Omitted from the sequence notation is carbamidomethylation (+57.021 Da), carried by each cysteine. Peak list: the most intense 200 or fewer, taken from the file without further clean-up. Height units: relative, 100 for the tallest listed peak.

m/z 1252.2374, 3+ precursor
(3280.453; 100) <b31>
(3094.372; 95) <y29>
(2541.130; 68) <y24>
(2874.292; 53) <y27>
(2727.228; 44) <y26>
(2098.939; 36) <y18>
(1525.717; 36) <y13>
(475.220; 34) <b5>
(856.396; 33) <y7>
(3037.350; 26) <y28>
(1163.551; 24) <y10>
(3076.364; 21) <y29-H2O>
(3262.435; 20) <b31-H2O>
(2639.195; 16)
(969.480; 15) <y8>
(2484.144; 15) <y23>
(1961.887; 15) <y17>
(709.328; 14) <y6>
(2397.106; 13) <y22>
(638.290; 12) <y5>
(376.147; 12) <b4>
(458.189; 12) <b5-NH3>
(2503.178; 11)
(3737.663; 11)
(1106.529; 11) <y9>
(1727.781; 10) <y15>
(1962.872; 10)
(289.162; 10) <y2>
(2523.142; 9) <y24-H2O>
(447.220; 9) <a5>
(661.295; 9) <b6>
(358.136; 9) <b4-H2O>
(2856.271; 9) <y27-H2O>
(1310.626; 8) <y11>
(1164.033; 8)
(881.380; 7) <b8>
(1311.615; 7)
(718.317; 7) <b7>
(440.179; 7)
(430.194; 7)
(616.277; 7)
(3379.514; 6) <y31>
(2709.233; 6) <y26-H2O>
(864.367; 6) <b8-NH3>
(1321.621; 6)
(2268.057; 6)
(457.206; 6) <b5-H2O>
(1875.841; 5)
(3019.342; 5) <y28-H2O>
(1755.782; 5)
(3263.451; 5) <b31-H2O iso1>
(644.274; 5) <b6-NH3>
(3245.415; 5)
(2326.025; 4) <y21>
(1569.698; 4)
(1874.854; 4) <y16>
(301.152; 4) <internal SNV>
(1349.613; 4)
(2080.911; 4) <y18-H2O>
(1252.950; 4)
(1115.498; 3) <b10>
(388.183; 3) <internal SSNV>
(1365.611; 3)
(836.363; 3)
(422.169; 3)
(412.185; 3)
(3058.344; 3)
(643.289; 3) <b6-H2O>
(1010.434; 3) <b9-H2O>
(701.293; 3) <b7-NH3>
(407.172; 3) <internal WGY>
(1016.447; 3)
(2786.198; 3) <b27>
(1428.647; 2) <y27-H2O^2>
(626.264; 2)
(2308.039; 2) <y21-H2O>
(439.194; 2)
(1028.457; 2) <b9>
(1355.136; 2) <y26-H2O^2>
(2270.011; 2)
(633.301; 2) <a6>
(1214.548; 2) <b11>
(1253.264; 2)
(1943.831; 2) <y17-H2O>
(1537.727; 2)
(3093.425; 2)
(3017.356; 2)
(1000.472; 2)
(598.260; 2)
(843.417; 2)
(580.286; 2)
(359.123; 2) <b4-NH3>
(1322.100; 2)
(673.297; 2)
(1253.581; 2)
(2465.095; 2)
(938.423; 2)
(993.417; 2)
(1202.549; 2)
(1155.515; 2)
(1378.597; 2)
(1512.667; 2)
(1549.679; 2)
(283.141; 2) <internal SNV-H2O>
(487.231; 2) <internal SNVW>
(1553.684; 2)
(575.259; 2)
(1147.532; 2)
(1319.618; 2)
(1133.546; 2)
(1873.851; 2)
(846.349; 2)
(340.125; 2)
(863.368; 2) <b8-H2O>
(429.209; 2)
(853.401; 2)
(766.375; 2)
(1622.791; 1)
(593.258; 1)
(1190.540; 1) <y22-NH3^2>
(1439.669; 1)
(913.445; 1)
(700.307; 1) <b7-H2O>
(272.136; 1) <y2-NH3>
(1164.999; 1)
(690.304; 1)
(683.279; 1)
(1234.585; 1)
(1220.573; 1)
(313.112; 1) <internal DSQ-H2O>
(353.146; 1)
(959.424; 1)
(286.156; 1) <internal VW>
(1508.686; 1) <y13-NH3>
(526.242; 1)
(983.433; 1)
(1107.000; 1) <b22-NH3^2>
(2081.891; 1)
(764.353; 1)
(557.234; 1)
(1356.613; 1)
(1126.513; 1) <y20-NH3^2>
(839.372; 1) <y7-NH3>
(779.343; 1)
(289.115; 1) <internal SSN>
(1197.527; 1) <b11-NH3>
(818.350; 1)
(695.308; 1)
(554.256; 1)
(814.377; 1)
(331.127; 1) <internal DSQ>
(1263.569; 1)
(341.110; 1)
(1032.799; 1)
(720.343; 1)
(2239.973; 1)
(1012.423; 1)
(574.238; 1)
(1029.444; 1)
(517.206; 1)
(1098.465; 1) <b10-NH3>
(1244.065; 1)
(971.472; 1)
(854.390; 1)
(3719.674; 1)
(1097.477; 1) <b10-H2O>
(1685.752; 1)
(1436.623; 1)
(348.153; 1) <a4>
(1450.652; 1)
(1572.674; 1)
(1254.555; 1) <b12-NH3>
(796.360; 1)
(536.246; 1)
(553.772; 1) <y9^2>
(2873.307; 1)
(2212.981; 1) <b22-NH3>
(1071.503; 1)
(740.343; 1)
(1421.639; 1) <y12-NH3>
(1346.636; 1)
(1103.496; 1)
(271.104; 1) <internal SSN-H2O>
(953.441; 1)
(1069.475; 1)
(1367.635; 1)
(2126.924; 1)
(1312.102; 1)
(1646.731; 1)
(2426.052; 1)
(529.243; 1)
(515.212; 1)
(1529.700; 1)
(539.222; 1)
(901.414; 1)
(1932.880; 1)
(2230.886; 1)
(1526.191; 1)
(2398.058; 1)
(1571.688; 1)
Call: SSSNVWGYFSVGSAGGIHSFSDSQFGHIFAYGENR - confident
Modified residues: none
Precursor error: +0.8 ppm
Backbone bonds with an ion: 25 of 34
Observed mass: 3753.690 Da

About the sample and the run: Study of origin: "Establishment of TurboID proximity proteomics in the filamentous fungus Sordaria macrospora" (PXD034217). Organism(s): Sordaria macrospora. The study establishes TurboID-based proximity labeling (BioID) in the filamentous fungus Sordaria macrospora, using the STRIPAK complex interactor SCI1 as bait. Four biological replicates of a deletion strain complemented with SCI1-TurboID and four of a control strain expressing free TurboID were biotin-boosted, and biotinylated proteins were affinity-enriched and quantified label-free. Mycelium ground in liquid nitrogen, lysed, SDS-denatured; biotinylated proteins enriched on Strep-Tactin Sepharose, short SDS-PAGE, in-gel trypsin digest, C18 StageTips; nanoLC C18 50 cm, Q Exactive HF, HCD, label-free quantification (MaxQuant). Experimental condition: material: mycelium; medium: Sordaria Westergaard's medium with 50 nM biotin and 40 mg/L arginine; time: 4 days growth; treatment: biotin boost 10 µM, 30 min; extract: biotin affinity purification (Strep-Tactin). Proteins were subjected to digestion with trypsin. MS/MS acquired on Q Exactive HF. Fragment m/z values are singly charged equivalents where a charge could be assigned, and as recorded otherwise.